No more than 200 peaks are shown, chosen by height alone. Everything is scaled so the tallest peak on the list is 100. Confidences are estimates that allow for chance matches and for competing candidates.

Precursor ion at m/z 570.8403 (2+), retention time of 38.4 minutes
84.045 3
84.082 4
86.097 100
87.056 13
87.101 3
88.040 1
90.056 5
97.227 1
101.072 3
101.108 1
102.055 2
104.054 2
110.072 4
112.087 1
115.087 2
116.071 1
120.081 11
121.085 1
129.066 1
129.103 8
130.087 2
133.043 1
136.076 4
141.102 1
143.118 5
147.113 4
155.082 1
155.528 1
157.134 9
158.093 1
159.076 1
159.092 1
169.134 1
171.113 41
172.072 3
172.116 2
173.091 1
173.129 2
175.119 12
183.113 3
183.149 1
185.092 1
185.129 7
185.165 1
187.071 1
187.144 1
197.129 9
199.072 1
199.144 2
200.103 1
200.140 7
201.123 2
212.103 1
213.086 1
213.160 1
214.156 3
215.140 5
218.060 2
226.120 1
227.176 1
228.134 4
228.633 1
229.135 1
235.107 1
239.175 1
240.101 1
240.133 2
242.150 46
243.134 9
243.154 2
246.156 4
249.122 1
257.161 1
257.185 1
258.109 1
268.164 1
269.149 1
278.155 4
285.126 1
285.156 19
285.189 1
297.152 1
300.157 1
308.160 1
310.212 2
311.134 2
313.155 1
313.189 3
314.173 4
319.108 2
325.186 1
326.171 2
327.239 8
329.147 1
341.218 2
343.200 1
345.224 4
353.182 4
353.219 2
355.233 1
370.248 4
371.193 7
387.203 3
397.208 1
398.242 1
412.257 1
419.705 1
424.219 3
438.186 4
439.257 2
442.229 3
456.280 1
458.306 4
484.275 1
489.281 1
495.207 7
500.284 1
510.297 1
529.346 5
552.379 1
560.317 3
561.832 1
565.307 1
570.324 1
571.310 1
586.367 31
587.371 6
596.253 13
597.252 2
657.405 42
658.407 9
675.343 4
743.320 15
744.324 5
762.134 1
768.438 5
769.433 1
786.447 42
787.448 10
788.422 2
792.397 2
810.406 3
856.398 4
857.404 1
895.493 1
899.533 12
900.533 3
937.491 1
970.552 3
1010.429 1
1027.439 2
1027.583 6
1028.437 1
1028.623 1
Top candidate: LGALEAGALVAR, 0.99
Modified residues: none; Mass error: -0.2 ppm; Explained intensity: 64%; Backbone bonds with an ion: 11 of 11; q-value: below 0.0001; Source protein: Ig-like domain-containing protein (MXAN_4439, Q1D413); Position in protein: 788-799; Protein's organism: Myxococcus xanthus; Neutral mass: 1139.666 Da; Order not shown by the fragments: none
Peak labels: immonium L/I at 86.097; b3 at 242.150; y8 at 786.447; y7 at 657.405; b2 at 171.113; y6 at 586.367; y9 at 899.533; y1 at 175.119; y8 iso1 at 787.448; y7 iso1 at 658.407; AL-CO internal at 157.134; LE internal at 243.134; a4 at 327.239; GALE internal at 371.193; AL internal at 185.129; y11 at 1027.583; y6 iso1 at 587.371; a2 at 143.118; LE-CO internal at 215.140; y5 at 529.346; y8-H2O at 768.438; y2 at 246.156; y3 at 345.224; ALE internal at 314.173; y4 at 458.306; AGAL internal at 313.189; y9 iso1 at 900.533; GA-CO internal at 101.072; immonium E-H2O at 84.045; immonium L/I iso1 at 87.101; a3 at 214.156; b2 iso1 at 172.116; immonium E at 102.055; GALV internal at 341.218; b3 iso1 at 243.154; y1-NH3 at 158.093; EAG internal at 258.109; LV-CO internal at 185.165; LV internal at 213.160; AGA internal at 200.103; a5 at 456.280; GA internal at 129.066; b4 at 355.233; EAGA internal at 329.147; prec-H2O++ at 561.832; b5 at 484.275; immonium R-NH3 at 112.087

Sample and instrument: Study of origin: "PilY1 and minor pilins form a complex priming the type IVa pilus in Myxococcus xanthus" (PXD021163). Sample organism: Myxococcus xanthus DK 1622. Conditions of this sample: strain: DK1622 derivative. Digestion enzyme: trypsin. Recorded on Q Exactive.